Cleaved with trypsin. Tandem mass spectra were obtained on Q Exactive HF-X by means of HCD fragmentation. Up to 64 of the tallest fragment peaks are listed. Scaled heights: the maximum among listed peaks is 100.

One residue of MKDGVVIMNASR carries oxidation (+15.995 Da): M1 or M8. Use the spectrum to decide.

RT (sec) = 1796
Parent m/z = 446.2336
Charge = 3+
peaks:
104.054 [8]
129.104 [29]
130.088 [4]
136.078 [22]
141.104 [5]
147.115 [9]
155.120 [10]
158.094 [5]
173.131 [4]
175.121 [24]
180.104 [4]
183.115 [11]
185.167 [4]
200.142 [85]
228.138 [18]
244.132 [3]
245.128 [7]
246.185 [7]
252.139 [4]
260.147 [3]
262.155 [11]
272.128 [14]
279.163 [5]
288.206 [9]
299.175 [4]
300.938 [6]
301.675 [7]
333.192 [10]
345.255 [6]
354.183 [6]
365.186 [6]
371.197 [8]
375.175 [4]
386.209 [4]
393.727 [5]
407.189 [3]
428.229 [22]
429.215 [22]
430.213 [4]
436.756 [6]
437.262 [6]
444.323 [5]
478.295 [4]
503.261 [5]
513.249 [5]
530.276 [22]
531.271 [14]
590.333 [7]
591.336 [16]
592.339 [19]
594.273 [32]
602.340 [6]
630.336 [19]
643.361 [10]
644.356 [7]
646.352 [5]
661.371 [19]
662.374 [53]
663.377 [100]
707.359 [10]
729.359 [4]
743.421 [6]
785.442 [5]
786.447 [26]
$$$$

ion(s): y5 at 594.273, b6 at 630.336 and y6 at 707.359 | fits: M8 | does not fit: M1. The site of modification is M8; the peptide is MKDGVVIM[+15.9949]NASR.

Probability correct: 0.99
Assigned peaks:
ion	m/z
imm. M	104.054
y1-NH3	158.094
y1	175.121
y2-NH3	245.128
b2	260.147
y2	262.155
internal-DGV	272.128
y3	333.192
y6²⁺	354.183
internal-DGVV	371.197
b3	375.175
y4-NH3	430.213
y10-H2O²⁺	530.276
b5	531.271
y5	594.273
a6	602.340
b6	630.336
y6-CH4SO	643.361
y6	707.359
b7	743.421